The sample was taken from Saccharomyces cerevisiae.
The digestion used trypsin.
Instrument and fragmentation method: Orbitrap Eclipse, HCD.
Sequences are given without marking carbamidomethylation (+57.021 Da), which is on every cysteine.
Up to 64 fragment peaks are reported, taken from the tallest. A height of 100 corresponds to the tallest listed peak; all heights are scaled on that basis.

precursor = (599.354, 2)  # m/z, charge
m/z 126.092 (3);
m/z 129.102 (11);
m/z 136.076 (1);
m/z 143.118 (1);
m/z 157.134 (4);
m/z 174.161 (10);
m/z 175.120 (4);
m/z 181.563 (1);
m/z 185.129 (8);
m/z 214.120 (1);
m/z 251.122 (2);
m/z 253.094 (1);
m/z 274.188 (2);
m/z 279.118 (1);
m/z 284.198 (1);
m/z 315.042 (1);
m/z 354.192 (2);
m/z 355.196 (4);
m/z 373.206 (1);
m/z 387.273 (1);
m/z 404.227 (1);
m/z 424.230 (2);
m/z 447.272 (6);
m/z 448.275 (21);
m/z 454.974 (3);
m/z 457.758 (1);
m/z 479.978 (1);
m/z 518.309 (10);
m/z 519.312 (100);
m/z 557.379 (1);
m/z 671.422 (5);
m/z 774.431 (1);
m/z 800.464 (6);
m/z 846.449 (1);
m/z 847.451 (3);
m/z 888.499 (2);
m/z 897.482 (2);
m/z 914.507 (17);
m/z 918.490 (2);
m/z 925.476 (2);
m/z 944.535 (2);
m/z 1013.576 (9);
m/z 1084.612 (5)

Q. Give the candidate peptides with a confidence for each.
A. IAVNENK[+42.0106]IVR [0.99]

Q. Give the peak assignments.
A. [(914.507, "y7"), (1013.576, "y8"), (185.129, "b2"), (800.464, "y6"), (1084.612, "y9"), (671.422, "y5"), (157.134, "a2"), (175.120, "y1"), (126.092, "Imm-K(ac)-NH3"), (274.188, "y2"), (897.482, "y7-NH3"), (387.273, "y3"), (143.118, "Imm-K(ac)"), (557.379, "y4"), (284.198, "b3"), (457.758, "y7^2")]

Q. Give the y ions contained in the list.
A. y1, y2, y3, y4, y5, y6, y7, y8 and y9.

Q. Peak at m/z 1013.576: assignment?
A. m/z 1013.576, ion y8, the last 8 residues (VNENKIVR), charge 1+.

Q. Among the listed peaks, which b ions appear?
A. b2 and b3.

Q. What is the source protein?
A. ATP-dependent 6-phosphofructokinase subunit beta (PFK2, P16862), residues 519 to 528.